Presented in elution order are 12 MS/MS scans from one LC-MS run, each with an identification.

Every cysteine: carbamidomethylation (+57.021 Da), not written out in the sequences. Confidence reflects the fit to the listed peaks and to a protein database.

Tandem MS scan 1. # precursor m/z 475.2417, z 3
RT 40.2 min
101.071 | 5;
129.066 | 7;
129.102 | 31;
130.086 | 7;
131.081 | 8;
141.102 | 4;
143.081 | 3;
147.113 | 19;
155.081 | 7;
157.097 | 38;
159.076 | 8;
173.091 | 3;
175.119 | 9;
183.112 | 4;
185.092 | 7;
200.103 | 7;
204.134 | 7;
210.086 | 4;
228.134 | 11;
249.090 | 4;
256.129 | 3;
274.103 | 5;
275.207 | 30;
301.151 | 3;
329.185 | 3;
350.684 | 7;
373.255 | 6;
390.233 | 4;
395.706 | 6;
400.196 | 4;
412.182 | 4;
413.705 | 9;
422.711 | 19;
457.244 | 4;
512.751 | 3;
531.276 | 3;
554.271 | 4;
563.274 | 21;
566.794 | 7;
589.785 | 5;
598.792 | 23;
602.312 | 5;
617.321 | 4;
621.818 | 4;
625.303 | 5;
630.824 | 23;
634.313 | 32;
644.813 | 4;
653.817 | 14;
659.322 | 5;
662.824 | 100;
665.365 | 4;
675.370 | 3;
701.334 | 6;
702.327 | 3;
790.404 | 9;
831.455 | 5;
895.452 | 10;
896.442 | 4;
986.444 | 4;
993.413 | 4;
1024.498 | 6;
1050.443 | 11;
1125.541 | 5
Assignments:
- int. GA-CO, 101.071
- int. GA, 129.066
- a2, 129.102
- y1-NH3, 130.086
- int. AA, 143.081
- y1, 147.113
- int. AT-H2O, 155.081
- b2, 157.097
- int. AT, 173.091
- int. GAA, 200.103
- b3, 228.134
- y2, 275.207
- int. GAAT, 301.151
- y3, 390.233
- y8^2, 512.751
- y9-CH4SO^2, 531.276
- y9-H2O^2, 554.271
- y9^2, 563.274
- y10-CH4SO^2, 566.794
- y10-H2O^2, 589.785
- y10^2, 598.792
- y11-CH4SO^2, 602.312
- y11-H2O^2, 625.303
- y12-CH4SO^2, 630.824
- y11^2, 634.313
- y12-H2O^2, 653.817
- y12^2, 662.824
- y5, 665.365
- y7-CH4SO, 831.455
- y7, 895.452
- y8, 1024.498
- y9, 1125.541
Shortlist:
- VGAATETEM(ox)KDKK, 0.99

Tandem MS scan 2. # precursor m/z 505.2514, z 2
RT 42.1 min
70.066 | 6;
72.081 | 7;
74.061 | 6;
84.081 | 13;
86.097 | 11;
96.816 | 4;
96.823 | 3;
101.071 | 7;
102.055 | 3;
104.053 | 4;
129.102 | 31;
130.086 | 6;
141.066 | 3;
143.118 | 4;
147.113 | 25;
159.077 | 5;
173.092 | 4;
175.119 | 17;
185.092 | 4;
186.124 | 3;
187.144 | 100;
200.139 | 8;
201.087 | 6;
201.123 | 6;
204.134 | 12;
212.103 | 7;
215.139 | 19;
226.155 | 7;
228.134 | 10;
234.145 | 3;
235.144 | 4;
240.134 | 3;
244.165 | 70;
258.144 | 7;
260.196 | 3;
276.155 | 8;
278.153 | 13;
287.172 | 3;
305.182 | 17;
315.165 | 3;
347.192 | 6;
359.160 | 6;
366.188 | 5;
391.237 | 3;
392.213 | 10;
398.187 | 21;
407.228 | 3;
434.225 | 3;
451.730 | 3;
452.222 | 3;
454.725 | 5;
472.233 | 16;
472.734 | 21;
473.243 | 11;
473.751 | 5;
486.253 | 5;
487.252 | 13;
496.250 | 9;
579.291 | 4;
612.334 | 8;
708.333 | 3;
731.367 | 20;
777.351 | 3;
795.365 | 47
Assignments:
- a1, 74.061
- K-NH3 immonium, 84.081
- L/I immonium, 86.097
- E immonium, 102.055
- M immonium, 104.053
- y1, 175.119
- a2, 187.144
- b2, 215.139
- y6-CH4SO^2, 366.188
- y6^2, 398.187
- y7^2, 454.725
- precursor-H2O^2, 496.250
- y4, 579.291
- y5, 708.333
- y6-CH4SO, 731.367
- y6-H2O, 777.351
- y6, 795.365
Shortlist:
- TISEEM(ox)KR, 0.99

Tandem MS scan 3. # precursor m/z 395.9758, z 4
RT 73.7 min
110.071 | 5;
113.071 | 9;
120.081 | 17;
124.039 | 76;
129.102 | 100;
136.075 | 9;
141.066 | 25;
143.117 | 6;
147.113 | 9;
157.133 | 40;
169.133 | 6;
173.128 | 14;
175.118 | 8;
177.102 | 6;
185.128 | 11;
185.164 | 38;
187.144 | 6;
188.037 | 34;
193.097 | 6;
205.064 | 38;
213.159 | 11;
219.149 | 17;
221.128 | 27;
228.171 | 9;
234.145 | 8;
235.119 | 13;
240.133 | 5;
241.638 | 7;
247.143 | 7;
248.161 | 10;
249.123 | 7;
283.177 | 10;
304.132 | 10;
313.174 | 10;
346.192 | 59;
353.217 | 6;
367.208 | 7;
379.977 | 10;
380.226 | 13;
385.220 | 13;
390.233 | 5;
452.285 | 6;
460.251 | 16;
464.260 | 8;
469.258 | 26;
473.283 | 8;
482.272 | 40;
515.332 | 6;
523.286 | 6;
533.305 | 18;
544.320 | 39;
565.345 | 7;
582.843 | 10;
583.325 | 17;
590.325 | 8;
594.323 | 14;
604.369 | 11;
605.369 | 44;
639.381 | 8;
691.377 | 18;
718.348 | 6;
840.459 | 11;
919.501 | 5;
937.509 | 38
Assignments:
- H immonium, 110.071
- y1-H2O, 129.102
- b2-CH4SO, 141.066
- y1, 147.113
- b2, 205.064
- b3-CH4SO, 240.133
- y4^2, 241.638
- y2, 248.161
- int. KPG, 283.177
- b3, 304.132
- y9^3, 313.174
- b4-CH4SO, 353.217
- y3-H2O, 367.208
- precursor-CH4SO^4, 379.977
- precursor-CH4SO^4 iso1, 380.226
- y3, 385.220
- b5-CH4SO, 452.285
- y9-H2O^2, 460.251
- y4-H2O, 464.260
- y9^2, 469.258
- y4, 482.272
- y10^2, 533.305
- y11^2, 582.843
- b12-NH3^2, 590.325
- y12^2, 639.381
- y8, 840.459
- y9-H2O, 919.501
- y9, 937.509
Shortlist:
- GM(ox)VLVKPGSITPHTK, 0.99

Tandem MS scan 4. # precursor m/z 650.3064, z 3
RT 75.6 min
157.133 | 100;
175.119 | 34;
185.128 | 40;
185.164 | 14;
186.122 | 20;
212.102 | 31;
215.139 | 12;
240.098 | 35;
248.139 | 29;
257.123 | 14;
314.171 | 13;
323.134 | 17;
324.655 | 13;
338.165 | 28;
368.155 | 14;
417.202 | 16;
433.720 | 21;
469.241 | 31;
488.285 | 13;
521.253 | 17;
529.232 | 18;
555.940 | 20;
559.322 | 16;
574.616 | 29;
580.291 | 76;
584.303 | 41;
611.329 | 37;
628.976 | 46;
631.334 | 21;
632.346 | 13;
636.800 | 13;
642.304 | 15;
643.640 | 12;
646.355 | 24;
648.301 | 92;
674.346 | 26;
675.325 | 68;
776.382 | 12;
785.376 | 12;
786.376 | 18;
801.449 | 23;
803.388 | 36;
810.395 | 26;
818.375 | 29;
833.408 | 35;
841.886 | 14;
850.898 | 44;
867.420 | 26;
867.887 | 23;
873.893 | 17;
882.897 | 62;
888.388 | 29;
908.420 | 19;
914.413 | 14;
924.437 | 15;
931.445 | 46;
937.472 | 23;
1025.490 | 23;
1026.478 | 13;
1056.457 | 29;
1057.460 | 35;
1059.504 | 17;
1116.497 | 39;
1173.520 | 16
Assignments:
- a2, 157.133
- b2, 185.128
- b3, 314.171
- y5^2, 324.655
- y5-CH4SO, 584.303
- precursor-CH4SO^3, 628.976
- b12-H2O^2, 642.304
- y5, 648.301
- y14-CH4SO^2, 786.376
- y14^2, 818.375
- y15-CH4SO^2, 850.898
- y15-H2O^2, 873.893
- y15^2, 882.897
- b8, 888.388
- b10, 1116.497
- b11, 1173.520
Shortlist:
- AIEMGRDDLDGKPEQM(ox)K, 0.90

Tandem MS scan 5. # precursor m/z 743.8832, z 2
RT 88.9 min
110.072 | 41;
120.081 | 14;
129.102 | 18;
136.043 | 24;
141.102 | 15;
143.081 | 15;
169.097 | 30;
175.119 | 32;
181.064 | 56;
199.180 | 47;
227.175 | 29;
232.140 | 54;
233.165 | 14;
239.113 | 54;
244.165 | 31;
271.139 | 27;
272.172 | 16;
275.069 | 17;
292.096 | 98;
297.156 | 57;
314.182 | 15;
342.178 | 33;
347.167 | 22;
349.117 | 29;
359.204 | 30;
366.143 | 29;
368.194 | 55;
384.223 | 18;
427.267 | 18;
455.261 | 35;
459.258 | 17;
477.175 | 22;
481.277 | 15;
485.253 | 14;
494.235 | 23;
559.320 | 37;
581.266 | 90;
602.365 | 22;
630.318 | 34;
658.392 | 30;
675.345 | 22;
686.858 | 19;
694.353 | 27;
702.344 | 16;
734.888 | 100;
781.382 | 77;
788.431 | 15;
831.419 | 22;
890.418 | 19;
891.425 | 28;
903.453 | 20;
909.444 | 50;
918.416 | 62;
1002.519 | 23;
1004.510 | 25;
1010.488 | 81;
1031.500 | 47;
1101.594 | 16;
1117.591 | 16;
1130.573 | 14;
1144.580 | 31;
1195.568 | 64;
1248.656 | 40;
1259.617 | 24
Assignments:
- H immonium, 110.072
- F immonium, 120.081
- y1, 175.119
- b2, 239.113
- y6^2, 359.204
- b4, 485.253
- y5, 602.365
- y12^2, 675.345
- precursor-H2O^2, 734.888
- y7, 788.431
- y8, 903.453
- y9, 1002.519
- y10, 1101.594
- y11, 1248.656
Shortlist:
- HTFVVDADGKLER, 0.99

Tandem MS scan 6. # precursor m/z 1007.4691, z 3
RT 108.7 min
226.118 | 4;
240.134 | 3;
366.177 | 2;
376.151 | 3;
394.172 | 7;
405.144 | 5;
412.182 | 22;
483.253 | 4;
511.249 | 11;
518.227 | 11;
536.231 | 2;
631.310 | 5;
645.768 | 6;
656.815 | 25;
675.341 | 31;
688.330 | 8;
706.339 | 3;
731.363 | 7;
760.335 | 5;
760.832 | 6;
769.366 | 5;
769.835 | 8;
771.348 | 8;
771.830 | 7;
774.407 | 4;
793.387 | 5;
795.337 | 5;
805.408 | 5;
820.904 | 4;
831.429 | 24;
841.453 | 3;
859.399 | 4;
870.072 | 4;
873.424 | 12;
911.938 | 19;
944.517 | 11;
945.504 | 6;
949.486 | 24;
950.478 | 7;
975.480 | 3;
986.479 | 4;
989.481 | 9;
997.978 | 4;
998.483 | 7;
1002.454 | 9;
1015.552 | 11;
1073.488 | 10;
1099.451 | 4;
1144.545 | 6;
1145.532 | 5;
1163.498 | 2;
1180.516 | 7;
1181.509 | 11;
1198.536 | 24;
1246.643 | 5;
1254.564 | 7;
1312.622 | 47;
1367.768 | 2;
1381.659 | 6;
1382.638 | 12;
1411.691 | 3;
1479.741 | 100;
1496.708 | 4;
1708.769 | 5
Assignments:
- int. PGA, 226.118
- int. PAA, 240.134
- int. PGAAD, 412.182
- int. PGAADV, 511.249
- y12^2, 656.815
- y5, 688.330
- y13^2, 706.339
- y7, 873.424
- y18^2, 911.938
- y8, 1002.454
- y9, 1073.488
- b11, 1099.451
- y10, 1144.545
- b12-H2O, 1180.516
- b12-NH3, 1181.509
- b12, 1198.536
- y12, 1312.622
- y13, 1411.691
- b18, 1708.769
Shortlist:
- TDSSPQSNPNAVPGAADVPAAAEGQQQEQR, 0.90

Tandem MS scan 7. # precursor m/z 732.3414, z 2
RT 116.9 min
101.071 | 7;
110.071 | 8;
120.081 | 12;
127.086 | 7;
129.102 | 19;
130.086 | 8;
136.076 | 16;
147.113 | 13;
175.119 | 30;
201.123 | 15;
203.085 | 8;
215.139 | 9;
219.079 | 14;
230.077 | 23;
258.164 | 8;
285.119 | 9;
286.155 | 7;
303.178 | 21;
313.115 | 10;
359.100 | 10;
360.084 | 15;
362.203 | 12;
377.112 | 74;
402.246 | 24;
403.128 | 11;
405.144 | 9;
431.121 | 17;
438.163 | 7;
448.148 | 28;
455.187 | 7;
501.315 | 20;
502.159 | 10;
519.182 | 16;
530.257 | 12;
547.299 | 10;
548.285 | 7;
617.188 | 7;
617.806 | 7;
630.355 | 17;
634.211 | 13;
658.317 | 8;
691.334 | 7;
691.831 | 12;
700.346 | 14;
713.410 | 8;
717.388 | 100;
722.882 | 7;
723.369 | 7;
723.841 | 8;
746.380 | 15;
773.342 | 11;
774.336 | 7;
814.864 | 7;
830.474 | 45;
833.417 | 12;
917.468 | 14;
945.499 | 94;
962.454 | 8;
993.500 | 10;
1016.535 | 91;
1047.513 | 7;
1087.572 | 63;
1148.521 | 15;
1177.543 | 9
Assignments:
- Q immonium, 101.071
- y1, 175.119
- int. IS, 201.123
- int. M(ox)A, 219.079
- b2, 230.077
- y2-NH3, 286.155
- y2, 303.178
- b3-CH4SO, 313.115
- b3-H2O, 359.100
- b3-NH3, 360.084
- b3, 377.112
- y3, 402.246
- int. M(ox)AAD, 405.144
- b4-NH3, 431.121
- b4, 448.148
- b5-CH4SO, 455.187
- y4, 501.315
- b5-NH3, 502.159
- b5, 519.182
- b6-NH3, 617.188
- y11^2, 617.806
- y5, 630.355
- b6, 634.211
- precursor-CH4SO^2, 700.346
- y6, 717.388
- y7, 830.474
- y8, 945.499
- y9, 1016.535
- y10, 1087.572
Shortlist:
- DNM(ox)AADISEVVQR, 0.99

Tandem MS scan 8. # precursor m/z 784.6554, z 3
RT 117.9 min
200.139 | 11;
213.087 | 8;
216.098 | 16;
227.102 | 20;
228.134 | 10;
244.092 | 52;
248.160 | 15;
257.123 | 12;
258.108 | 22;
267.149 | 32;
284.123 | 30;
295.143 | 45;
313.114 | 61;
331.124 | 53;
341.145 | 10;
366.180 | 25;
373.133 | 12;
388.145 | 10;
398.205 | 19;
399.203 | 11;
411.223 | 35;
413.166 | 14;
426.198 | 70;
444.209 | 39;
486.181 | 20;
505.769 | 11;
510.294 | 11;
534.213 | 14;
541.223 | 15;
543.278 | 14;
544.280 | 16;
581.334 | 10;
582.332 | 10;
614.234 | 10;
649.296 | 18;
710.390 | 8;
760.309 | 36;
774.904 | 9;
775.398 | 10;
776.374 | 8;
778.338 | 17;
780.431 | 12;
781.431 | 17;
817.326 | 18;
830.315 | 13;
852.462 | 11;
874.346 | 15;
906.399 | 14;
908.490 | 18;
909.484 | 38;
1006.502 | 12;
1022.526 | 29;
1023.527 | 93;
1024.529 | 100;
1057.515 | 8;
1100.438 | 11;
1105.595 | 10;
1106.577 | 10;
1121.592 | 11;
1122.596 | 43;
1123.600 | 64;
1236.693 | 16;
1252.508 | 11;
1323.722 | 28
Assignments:
- y2-H2O, 257.123
- y2-NH3, 258.108
- a2, 267.149
- b2, 295.143
- b3, 366.180
- y3-NH3, 373.133
- y5, 534.213
- b6, 649.296
- y7, 760.309
- b7, 778.338
- y8, 817.326
- y9, 874.346
- b8, 906.399
- y11, 1100.438
- b12, 1252.508
Shortlist:
- FFAPDAEQSSDGPEGGPEGSDQQ, 0.90

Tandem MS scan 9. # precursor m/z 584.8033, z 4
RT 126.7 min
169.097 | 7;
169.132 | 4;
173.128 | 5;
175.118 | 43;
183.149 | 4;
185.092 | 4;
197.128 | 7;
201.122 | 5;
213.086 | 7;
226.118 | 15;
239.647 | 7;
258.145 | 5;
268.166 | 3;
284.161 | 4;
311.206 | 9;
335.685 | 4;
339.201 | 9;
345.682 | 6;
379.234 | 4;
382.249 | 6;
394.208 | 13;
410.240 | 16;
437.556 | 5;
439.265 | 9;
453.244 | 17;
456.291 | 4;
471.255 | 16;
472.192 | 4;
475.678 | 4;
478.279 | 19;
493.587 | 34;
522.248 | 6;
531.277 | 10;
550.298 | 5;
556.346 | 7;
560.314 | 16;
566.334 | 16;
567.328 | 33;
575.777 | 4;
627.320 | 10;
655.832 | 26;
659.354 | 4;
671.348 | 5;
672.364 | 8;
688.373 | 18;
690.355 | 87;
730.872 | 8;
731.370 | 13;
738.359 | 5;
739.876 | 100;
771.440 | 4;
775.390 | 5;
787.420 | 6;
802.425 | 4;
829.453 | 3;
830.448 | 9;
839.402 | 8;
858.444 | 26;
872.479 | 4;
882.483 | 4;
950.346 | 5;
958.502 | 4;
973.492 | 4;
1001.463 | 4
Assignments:
- int. PA, 169.097
- y1, 175.118
- int. SP, 185.092
- int. PD, 213.086
- int. PAG, 226.118
- int. GPI, 268.166
- int. AGPI, 339.201
- b6^2, 345.682
- b7^2, 394.208
- y11^3, 437.556
- b4, 478.279
- y13^3, 493.587
- y8^2, 522.248
- y10^2, 627.320
- y11^2, 655.832
- b6, 690.355
- y13-H2O^2, 730.872
- y13-NH3^2, 731.370
- y13^2, 739.876
- y14^2, 775.390
- a8, 830.448
- b8, 858.444
Shortlist:
- (pyro)-QRPLPDPAPAGPIHSPEDFRR, 0.90

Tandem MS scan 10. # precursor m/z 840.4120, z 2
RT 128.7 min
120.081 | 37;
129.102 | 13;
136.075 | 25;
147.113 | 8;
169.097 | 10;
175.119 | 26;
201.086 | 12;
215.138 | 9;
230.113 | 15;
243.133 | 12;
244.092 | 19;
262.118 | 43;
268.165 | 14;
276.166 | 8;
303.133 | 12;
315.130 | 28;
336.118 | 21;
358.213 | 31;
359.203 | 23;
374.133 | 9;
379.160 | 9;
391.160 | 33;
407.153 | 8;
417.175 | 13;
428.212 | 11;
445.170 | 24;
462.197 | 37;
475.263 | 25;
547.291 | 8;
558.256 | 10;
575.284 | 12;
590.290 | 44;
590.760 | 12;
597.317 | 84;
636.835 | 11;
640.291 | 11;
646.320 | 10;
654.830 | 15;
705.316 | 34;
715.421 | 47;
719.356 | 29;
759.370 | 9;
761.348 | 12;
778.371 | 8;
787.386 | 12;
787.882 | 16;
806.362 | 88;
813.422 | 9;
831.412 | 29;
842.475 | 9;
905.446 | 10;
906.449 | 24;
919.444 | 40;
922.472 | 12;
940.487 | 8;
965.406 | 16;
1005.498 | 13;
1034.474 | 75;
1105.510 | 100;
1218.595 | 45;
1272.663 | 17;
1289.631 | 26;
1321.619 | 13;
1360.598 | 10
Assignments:
- Y immonium, 136.075
- y1, 175.119
- a2, 215.138
- b2, 243.133
- y3, 359.203
- y10^2, 597.317
- y11-NH3^2, 646.320
- y11^2, 654.830
- y6, 715.421
- y12^2, 719.356
- y7-NH3, 813.422
- precursor-H2O^2, 831.412
- b8, 965.406
- b11, 1321.619
Shortlist:
- IEEDSYLDSLRPSR, 0.90

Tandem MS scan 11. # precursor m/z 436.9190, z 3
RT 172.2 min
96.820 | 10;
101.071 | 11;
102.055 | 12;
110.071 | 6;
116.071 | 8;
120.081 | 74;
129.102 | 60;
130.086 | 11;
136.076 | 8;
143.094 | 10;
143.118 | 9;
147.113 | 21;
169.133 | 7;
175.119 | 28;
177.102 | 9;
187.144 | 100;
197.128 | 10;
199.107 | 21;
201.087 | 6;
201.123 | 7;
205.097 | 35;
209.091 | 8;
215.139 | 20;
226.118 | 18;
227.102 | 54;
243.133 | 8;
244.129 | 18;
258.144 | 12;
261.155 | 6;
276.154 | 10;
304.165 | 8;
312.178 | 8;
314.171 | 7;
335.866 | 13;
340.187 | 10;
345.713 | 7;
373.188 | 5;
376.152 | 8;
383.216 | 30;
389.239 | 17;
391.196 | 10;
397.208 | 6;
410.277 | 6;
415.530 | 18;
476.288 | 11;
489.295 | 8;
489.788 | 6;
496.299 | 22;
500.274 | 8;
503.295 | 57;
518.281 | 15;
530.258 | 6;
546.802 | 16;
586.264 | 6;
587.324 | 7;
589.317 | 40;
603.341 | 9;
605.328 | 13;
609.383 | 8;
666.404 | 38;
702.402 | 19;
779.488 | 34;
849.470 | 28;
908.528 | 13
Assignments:
- E immonium, 102.055
- H immonium, 110.071
- F immonium, 120.081
- y1, 175.119
- a2, 177.102
- b2, 205.097
- b3, 304.165
- y2, 312.178
- y9^3, 335.866
- int. PEI, 340.187
- y3, 383.216
- int. PEIG, 397.208
- y4, 496.299
- y9^2, 503.295
- b5, 530.258
- y5, 609.383
- y6, 666.404
- y7, 779.488
- y8, 908.528
Shortlist:
- FGVPEIGLLAHR, 0.99

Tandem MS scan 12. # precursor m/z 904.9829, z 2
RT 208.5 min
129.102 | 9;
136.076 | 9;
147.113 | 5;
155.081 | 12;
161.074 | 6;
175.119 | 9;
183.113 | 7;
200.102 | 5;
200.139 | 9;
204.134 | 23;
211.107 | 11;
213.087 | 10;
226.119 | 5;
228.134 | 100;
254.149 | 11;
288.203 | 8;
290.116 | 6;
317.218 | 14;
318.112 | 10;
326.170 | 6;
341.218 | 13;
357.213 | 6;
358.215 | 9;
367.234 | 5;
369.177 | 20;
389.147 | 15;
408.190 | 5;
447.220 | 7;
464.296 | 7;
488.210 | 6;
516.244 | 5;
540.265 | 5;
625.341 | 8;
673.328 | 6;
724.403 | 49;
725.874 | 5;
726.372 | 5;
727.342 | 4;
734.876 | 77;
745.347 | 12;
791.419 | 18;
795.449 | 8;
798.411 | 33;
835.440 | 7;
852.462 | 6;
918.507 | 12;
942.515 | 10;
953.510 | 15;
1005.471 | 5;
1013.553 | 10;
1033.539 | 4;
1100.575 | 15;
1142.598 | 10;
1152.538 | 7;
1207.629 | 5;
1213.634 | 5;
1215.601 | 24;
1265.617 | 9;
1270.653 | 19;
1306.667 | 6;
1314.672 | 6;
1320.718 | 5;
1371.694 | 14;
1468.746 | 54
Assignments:
- y1-H2O, 129.102
- Y immonium, 136.076
- y1, 147.113
- int. PG, 155.081
- a2, 200.139
- y2, 204.134
- b2-NH3, 211.107
- int. QP, 226.119
- b2, 228.134
- int. PGV, 254.149
- y3, 317.218
- b3, 341.218
- int. LPGV, 367.234
- int. PGVD, 369.177
- int. PYF, 408.190
- int. PGVDF, 516.244
- y6, 724.403
- y13-H2O^2, 725.874
- y13-H2O^2 iso1, 726.372
- y13^2, 734.876
- y14^2, 791.419
- y7-NH3, 835.440
- y7, 852.462
- y8, 953.510
- y9, 1100.575
- y10, 1215.601
- y11, 1314.672
- y12, 1371.694
- y13, 1468.746
Shortlist:
- LNLPGVDFTQPYFIGK, 0.99
Likely co-fragmented peptide: VDPDLGAEAFAVAEHLR (2+, m/z 905.46): y1 175.119, y2 288.203, b5 540.265, y5 625.341, y7 795.449, y8 942.515, y9 1013.553, y10 1142.598, y11 1213.634, y12 1270.653

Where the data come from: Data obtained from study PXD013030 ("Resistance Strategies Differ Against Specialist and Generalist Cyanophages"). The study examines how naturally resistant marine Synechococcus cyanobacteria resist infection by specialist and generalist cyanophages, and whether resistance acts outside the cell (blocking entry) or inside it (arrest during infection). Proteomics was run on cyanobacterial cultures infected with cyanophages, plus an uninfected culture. Conditions of this sample: organism: Synechococcus; treatment: cyanophage infection. Peptides were generated by digestion with trypsin. Instrument and fragmentation method: Q Exactive, HCD.